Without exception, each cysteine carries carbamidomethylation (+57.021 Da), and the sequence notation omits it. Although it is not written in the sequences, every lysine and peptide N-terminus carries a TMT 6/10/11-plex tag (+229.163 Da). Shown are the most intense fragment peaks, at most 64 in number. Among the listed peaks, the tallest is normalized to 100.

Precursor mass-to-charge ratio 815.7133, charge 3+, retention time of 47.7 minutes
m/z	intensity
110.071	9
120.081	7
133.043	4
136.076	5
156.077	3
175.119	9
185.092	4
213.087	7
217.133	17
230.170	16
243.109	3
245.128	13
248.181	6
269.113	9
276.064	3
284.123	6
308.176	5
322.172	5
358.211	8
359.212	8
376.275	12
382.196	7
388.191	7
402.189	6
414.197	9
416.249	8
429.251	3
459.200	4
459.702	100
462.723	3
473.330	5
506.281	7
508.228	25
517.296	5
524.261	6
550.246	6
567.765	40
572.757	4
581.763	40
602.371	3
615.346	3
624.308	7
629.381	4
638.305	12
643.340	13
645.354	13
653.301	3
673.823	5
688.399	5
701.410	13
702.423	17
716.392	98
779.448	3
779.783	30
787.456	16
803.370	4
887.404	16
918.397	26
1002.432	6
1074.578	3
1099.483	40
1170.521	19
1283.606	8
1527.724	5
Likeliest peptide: EFHCDPFLAPDAYEYWR, firm
Modifications: only the fixed ones; Chemical formula: C112[13C]4H154N25[15N]O31S; Error: +3.4 ppm; Explained intensity: 59%; Observed mass: 2444.118 Da; Residues the ladder does not order: A12-Y13, Y15-W16
Labelled peaks:
Imm-H: 110.071
Imm-F: 120.081
Imm-C(cam): 133.043
Imm-Y: 136.076
y1: 175.119
int. DP-CO: 185.092
int. DP: 213.087
int. PF-CO: 217.133
intact tag: 230.170
int. PF: 245.128
int. CD: 276.064
int. APD: 284.123
b3^2: 322.172
int. PFL: 358.211
b1: 359.212
b4^2: 402.189
int. PFLA: 429.251
b5^2: 459.702
b2: 506.281
b6^2: 508.228
y3: 524.261
y8^2: 550.246
b7-H2O^2: 572.757
b7^2: 581.763
a3: 615.346
b8^2: 638.305
b3: 643.340
y4: 653.301
b9^2: 673.823
b4: 803.370
y6: 887.404
b5: 918.397
y7: 1002.432
y8: 1099.483
y9: 1170.521
y10: 1283.606
y12: 1527.724

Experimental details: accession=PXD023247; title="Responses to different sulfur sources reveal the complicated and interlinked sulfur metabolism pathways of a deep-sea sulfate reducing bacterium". Source organism: Oceanidesulfovibrio marinus. Sample conditions: run type: fraction series; strain: CS1; material: cells. Enzymatic digestion was performed using trypsin. The peptide ions were fragmented by HCD; the mass spectrometer was Q Exactive Plus.